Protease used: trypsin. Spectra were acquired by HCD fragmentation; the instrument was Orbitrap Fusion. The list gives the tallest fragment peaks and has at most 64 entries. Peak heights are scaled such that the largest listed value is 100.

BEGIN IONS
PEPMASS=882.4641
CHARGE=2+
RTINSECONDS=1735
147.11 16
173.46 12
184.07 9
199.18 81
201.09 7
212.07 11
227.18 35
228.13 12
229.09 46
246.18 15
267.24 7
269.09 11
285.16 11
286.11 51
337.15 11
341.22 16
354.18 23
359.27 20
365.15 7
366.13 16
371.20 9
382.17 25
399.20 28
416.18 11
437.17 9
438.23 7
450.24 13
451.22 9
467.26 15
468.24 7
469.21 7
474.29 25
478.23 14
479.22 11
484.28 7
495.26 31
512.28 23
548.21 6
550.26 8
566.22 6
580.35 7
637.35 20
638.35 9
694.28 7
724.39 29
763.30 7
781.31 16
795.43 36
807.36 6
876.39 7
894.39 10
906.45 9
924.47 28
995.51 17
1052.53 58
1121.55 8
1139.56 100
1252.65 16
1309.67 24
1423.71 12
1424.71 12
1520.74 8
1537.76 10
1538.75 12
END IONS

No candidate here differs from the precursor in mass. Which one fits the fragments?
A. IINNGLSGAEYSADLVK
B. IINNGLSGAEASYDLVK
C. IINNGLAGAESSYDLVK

IINNGLSGAEASYDLVK, option B.

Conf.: 99%
Interpreted peaks:
y11 1139.56
a2 199.18
y10 1052.53
internal-NNG 286.11
internal-NN 229.09
y7 795.43
b2 227.18
b5-NH3 495.26
y6 724.39
y8 924.47
internal-INNG 399.20
y4 474.29
y13 1309.67
b5 512.28
y3 359.27
y5 637.35
y9 995.51
y1 147.11
b3 341.22
y12 1252.65
internal-SYD 366.13
y2 246.18
y15 M+1 1538.75
y14 M+1 1424.71
y14 1423.71
internal-IN 228.13
internal-NGL 285.16
y15 1537.76
y8-H2O 906.45
internal-ASYD 437.17
y15-NH3 1520.74
y11-H2O 1121.55
b4-NH3 438.23